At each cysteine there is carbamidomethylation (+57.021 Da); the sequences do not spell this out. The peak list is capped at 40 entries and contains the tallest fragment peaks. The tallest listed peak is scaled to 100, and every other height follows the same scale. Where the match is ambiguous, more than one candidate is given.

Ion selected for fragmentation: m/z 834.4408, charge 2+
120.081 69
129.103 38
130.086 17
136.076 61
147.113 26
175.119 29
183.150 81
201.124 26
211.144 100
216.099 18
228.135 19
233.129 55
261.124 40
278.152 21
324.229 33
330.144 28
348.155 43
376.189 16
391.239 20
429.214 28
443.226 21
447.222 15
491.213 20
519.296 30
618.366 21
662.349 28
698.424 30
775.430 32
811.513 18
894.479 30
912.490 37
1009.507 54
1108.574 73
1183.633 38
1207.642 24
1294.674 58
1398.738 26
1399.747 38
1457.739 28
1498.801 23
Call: LPYSVVDFEVQLMK 99%
PTMs: none | Chemical formula: C78H122N16O22S | Backbone bonds with an ion: 11 of 13 | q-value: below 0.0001 | Protein match: Dihydropyrimidine dehydrogenase [NADP(+)] (DPMN_064055, A0A9D4CCY5) | Taxon: Dreissena polymorpha | Measured neutral mass: 1666.867 Da | Residues whose order the peaks leave open: L1-P2, F8-E9
Identified fragments:
120.081: Imm-F
129.103: y1-H2O
130.086: y1-NH3
136.076: Imm-Y
147.113: y1
183.150: a2
211.144: b2
228.135: int. VQ
261.124: y2-NH3
278.152: y2
330.144: int. PYS-H2O
348.155: int. PYS
376.189: int. FEV
391.239: y3
443.226: b4-H2O
447.222: int. PYSV
491.213: int. VDFE
519.296: y4
618.366: y5
894.479: y7
1009.507: y8
1108.574: y9
1207.642: y10
1294.674: y11
1457.739: y12

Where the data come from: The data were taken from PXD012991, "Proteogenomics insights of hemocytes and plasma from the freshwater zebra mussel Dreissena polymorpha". The sample material stems from Dreissena polymorpha. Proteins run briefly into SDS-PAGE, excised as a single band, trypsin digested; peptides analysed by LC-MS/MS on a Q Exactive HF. Protease for the digest: trypsin.